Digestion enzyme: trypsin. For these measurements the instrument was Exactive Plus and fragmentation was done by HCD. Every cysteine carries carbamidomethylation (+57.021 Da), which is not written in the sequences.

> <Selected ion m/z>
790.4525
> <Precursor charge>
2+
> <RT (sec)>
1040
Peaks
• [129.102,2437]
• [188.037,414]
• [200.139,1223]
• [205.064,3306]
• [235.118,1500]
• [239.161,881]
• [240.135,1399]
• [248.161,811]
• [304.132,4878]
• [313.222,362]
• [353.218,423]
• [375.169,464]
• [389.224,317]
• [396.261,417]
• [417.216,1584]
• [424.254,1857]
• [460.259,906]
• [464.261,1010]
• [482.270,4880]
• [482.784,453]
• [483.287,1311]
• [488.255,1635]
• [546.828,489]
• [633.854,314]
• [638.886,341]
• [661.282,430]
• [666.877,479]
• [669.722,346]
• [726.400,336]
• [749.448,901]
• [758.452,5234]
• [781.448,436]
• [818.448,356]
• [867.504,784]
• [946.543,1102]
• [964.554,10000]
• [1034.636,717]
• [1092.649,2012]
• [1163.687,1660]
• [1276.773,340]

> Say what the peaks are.
248.161 y2, 482.270 y4, 867.504 y8, 964.554 y9, 482.784 y9 2+, 1092.649 y10, 546.828 y10 2+, 1163.687 y11, 1276.773 y12, 638.886 y12 2+, 205.064 b2, 304.132 b3, 417.216 b4, 488.255 b5, 666.877 b13 2+, 129.102 y1-H2O, 464.261 y4-H2O, 946.543 y9-H2O, 240.135 b3-CH4SO, 353.218 b4-CH4SO, 424.254 b5-CH4SO, 1034.636 b11-CH4SO, 389.224 a4, 460.259 a5, 758.452 p-CH4SO 2+, 781.448 p-H2O 2+, 200.139 internal-AK, 235.118 internal-PH, 313.222 internal-LAK

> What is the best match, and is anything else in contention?
GM[Oxidation]VLAKPGSIKPHTK (secure, 99%)

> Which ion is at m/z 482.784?
The annotation at m/z 482.784 is y9 2+, which stands for the last 9 residues (PGSIKPHTK), charge 2+.

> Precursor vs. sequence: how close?
Theoretical m/z 790.4531; mass error -0.7 ppm.